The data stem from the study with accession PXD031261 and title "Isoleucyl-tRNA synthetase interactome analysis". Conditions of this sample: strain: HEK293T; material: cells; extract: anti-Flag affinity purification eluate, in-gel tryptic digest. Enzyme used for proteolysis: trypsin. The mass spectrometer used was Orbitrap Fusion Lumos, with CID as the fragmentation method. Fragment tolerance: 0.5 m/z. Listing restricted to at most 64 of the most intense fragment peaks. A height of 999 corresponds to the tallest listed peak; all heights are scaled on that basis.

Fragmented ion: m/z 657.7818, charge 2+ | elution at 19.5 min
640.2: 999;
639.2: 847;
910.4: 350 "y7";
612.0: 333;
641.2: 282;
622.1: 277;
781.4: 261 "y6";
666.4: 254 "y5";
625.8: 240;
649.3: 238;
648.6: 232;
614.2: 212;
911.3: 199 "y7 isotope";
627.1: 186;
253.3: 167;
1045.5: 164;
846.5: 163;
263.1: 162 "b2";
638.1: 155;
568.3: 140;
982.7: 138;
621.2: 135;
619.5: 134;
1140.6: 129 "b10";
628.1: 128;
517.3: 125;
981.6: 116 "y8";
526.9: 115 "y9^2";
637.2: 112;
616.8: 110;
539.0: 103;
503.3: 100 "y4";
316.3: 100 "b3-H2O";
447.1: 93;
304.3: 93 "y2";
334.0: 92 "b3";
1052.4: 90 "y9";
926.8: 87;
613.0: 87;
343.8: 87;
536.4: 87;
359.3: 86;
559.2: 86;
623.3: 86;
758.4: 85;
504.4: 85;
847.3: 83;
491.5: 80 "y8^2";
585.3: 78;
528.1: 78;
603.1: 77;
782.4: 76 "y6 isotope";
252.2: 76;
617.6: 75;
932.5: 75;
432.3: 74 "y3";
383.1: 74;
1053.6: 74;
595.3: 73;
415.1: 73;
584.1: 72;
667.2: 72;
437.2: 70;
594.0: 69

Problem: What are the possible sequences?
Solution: M[+15.9949]DAAEDYAKER
How sure: 0.90
Runners-up: none in contention

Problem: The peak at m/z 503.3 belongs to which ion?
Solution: m/z 503.3 is y4: the last 4 residues (AKER), charge 1+.

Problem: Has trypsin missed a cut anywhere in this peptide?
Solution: The enzyme failed to cut after K9, giving a count of 1.

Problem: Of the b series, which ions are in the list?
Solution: b2, b3 and b10.

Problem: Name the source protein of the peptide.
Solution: Aspartate--tRNA ligase, cytoplasmic (DARS1, P14868), residues 18 to 28.